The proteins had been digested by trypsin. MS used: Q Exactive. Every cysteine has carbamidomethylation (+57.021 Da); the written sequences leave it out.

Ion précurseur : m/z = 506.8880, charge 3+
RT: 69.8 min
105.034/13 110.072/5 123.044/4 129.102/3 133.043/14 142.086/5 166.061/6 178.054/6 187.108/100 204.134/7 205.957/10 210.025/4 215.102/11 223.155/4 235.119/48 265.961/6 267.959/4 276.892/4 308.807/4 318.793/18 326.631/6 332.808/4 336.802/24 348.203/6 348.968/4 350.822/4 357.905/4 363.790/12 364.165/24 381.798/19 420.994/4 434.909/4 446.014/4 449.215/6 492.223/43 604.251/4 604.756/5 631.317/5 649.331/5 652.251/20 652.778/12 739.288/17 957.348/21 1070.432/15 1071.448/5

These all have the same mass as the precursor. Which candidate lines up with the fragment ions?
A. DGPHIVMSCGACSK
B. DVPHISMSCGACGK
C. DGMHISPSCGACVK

B

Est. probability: 99%
Fragment assignments:
- 204.134: y2
- 364.165: y3
- 492.223: y5
- 652.251: y6
- 326.631: y6++
- 739.288: y7
- 1070.432: y10
- 604.251: y11++
- 652.778: y12++
- 215.102: b2
- 449.215: b4
- 649.331: b6
- 129.102: y1-H2O
- 631.317: b6-H2O
- 187.108: a2
- 235.119: int PH
- 348.203: int PHI
- 110.072: immonium H
- 133.043: immonium C(cam)
- 604.756: y11++ 13C